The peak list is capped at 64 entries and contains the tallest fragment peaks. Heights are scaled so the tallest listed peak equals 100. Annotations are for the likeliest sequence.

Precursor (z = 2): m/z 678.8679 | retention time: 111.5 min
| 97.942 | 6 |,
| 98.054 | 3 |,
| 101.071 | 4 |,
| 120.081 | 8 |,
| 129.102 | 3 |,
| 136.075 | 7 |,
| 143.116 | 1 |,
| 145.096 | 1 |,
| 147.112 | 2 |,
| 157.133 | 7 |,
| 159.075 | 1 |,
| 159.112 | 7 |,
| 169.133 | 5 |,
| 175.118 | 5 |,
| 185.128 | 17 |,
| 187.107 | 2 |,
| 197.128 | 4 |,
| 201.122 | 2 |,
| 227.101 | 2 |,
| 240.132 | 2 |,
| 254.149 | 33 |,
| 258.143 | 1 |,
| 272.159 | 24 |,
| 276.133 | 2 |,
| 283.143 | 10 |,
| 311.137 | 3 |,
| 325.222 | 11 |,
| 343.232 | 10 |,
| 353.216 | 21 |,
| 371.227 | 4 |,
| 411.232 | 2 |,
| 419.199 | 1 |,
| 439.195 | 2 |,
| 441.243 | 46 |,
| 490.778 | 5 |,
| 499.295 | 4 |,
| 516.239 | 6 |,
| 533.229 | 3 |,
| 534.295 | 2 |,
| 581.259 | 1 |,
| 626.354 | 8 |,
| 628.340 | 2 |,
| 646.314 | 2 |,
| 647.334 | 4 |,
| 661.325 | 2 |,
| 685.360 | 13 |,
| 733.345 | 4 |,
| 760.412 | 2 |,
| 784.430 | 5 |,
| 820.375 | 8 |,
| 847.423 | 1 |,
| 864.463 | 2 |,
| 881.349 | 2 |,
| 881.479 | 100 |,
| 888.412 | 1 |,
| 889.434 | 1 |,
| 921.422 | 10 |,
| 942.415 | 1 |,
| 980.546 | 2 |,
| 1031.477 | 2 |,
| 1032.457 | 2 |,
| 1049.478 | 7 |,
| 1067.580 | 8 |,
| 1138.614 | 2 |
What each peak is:
ion	m/z
y1	175.118
b2	185.128
b3	272.159
b4	371.227
y10-H2O	1067.580
y10-H2O++	534.295
b3-H2O	254.149
b4-H2O	353.216
a2	157.133
a4	343.232
internal-ASV-H2O	240.132
internal-ASV	258.143
Suggested sequence: IASVPVGEAM[Carbamidomethyl]LGR (doubtful) or IASVPVGE[Carbamidomethyl]AMLGR (doubtful)

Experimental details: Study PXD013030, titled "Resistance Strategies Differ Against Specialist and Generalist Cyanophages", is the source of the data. The sample: organism: Synechococcus; treatment: cyanophage infection. Digestion of the proteins employed trypsin. The instrument was Q Exactive, and the fragmentation method was HCD.